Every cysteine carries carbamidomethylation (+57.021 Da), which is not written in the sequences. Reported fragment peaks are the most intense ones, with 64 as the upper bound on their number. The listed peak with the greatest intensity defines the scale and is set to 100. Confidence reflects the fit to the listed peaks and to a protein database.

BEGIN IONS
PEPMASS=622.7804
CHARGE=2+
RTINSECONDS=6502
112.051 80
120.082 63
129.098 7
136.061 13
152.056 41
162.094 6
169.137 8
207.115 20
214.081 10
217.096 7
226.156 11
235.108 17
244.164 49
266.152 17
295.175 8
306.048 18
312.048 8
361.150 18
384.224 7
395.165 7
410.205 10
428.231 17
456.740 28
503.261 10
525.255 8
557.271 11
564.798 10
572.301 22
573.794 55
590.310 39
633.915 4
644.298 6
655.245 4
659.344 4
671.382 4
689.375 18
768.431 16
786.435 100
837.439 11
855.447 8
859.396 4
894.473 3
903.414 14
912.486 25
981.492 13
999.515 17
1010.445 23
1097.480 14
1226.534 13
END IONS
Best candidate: FSGS(ph)PVSTGTPK
ID confidence: near certain
PTMs: phosphorylation on S4; Elemental formula: C51H82N13O21P; Precursor mass error: -1.9 ppm; Explained intensity: 66%; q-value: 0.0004; Observed mass: 1243.546 Da
Fragment annotation: 244.16 y2 | 590.31 y6 | 689.38 y7 | 786.44 y8 | 1010.45 y10 | 1097.48 y11 | 235.11 b2 | 655.25 b6 | 226.16 y2-H2O | 384.22 y4-H2O | 572.30 y6-H2O | 768.43 y8-H2O | 855.45 y9-H3PO4 | 428.23 y9-H3PO4^2+ | 912.49 y10-H3PO4 | 456.74 y10-H3PO4^2+ | 999.52 y11-H3PO4 | 217.10 b2-H2O | 361.15 b4-H3PO4 | 557.27 b6-H3PO4 | 644.30 b7-H3PO4 | 903.41 b10-H3PO4 | 207.12 a2 | 573.79 precursor-H3PO4^2+ | 120.08 Imm-F

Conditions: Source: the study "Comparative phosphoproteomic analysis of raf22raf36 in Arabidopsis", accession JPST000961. The biological material was derived from Arabidopsis thaliana. Proteins were proteolysed with trypsin. Instrument for these spectra: TripleTOF 5600.